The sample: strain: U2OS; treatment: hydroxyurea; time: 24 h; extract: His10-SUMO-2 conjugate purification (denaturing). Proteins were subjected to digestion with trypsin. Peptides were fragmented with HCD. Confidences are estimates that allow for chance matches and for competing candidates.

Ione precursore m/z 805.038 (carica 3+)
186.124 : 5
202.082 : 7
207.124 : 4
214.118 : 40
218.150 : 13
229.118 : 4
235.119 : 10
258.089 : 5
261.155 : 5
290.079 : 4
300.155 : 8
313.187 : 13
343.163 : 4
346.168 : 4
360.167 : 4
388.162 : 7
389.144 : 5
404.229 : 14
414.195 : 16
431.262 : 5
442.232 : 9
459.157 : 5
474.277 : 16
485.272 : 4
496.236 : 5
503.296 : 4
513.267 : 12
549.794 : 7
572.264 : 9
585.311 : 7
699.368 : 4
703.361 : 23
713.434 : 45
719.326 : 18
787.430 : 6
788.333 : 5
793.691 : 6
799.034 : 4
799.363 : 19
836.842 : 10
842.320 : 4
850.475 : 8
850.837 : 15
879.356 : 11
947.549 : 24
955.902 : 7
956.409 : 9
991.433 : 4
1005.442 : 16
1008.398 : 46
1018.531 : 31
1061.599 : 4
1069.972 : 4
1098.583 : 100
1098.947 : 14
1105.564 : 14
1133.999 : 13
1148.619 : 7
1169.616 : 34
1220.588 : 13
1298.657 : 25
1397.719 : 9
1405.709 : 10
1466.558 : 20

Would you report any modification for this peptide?
Yes, the peptide is modified: carbamidomethylation on C6 and carbamidomethylation on C9.

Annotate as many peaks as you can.
y2 218.150 | y3 404.229 | y4 503.296 | y6 713.434 | y8 947.549 | y8^2 474.277 | y9 1061.599 | y10 1148.619 | y12 1405.709 | y12^2 703.361 | b5 719.326 | b5^2 360.167 | b6 879.356 | b7 1008.398 | b11 1466.558 | b13^2 850.837 | b15^2 955.902 | b16^2 1005.442 | b18^2 1133.999 | b13-NH3^2 842.320 | precursor-H2O^3 799.034 | precursor-NH3^3 799.363 | internal SN 202.082 | internal PH-CO 207.124 | internal PH 235.119 | internal PC(cam) 258.089 | internal C(cam)E 290.079 | b15^2 iso1 956.409

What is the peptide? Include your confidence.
{"RDNWFC(cam)EPC(cam)SNPHPLVWAK": "99%"}

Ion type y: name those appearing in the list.
y2, y3, y4, y6, y8, y9, y10 and y12.

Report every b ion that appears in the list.
b5, b6, b7, b11, b13, b15, b16 and b18.

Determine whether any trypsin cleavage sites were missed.
1, on the C-terminal side of R1.